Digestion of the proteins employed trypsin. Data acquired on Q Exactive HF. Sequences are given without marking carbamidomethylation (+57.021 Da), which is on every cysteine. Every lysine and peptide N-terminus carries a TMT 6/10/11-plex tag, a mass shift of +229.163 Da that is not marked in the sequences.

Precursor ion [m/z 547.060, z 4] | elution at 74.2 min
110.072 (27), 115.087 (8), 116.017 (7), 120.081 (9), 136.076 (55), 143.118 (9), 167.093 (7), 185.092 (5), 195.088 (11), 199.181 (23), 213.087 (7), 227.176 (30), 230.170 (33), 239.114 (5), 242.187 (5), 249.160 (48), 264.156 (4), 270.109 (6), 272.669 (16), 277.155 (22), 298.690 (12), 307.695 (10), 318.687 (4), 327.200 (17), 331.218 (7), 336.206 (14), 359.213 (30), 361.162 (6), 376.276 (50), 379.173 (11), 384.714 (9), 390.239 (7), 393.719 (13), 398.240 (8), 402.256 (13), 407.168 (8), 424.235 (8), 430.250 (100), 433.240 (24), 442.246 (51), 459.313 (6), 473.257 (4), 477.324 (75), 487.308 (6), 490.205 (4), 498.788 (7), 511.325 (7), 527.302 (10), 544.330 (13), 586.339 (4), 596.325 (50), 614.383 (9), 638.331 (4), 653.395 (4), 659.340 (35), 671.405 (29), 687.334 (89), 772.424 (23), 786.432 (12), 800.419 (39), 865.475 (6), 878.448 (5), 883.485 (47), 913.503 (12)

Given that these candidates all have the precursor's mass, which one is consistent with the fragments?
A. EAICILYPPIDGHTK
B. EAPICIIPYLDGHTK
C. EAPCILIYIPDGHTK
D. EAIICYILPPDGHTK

Final answer: C, EAPCILIYIPDGHTK. b and y ion matches: 11 for A, 13 for B, 17 for C and 12 for D.

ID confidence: 99%
What each peak is: Imm-H 110.072 | Imm-Y 136.076 | int. GH-CO 167.093 | int. PD-CO 185.092 | int. GH 195.088 | int. IL-CO 199.181 | int. PD 213.087 | int. IL 227.176 | intact tag 230.170 | int. HT 239.114 | int. IY-CO 249.160 | int. PDG 270.109 | int. IY 277.155 | y3-H2O++ 298.690 | y3++ 307.695 | y4-H2O++ 327.200 | a1+ 331.218 | y4++ 336.206 | b1+ 359.213 | y1+ 376.276 | y5-H2O++ 384.714 | int. LIY 390.239 | y5++ 393.719 | a2+ 402.256 | int. PDGH 407.168 | b2+ 430.250 | y6-H2O++ 433.240 | y6++ 442.246 | y2-H2O+ 459.313 | y2+ 477.324 | y7++ 498.788 | b3+ 527.302 | y3+ 614.383 | y4-H2O+ 653.395 | a4+ 659.340 | y4+ 671.405 | b4+ 687.334 | a5+ 772.424 | y5+ 786.432 | b5+ 800.419 | y6-H2O+ 865.475 | y6+ 883.485 | b6+ 913.503